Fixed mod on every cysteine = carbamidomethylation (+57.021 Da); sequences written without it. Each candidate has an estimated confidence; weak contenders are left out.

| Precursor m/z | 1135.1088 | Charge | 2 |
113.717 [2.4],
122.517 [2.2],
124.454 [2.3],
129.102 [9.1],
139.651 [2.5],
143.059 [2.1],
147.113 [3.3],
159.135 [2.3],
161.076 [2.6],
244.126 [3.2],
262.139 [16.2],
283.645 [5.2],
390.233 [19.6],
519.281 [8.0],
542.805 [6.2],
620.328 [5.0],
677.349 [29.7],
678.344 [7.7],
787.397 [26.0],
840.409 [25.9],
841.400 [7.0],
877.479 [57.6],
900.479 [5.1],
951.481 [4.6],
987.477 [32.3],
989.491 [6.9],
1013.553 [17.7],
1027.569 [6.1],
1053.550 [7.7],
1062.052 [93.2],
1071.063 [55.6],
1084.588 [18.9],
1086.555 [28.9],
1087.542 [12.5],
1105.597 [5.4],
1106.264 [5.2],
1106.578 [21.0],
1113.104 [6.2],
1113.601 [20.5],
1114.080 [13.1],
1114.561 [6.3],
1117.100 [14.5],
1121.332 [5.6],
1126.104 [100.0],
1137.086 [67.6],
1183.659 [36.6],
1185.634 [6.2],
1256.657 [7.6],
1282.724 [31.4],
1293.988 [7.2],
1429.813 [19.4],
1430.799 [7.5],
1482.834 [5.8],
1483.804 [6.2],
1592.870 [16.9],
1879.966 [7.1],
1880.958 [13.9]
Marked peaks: y1 (147.113), y2 (262.139), y3 (390.233), y4 (519.281), y5 (620.328), y6 (677.349), y7 (840.409), y8 (987.477), y9 (1086.555), y10 (1185.634), y11 (1256.657), y13 (1482.834), y15++ (877.479), b7 (787.397), b8 (900.479), b9 (1013.553), b10 (1084.588), b10++ (542.805), b11 (1183.659), b12 (1282.724), b13 (1429.813), b14 (1592.870), b17 (1879.966), b19++ (1062.052), y1-H2O (129.102), y2-H2O (244.126), b19-NH3++ (1053.550), p-H2O++ (1126.104), b17 isotope (1880.958)
Suggested sequence: IISSDRDLLAVVFYGTEKDK - 0.99
Modifications: none; Error: +1.3 ppm; From protein: X-ray repair cross-complementing protein 6 (XRCC6, P12956); Residues the ladder does not order: I1-D5, R6-D7

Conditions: Sampled organism(s): Homo sapiens. Digestion: trypsin. Frag. method: HCD.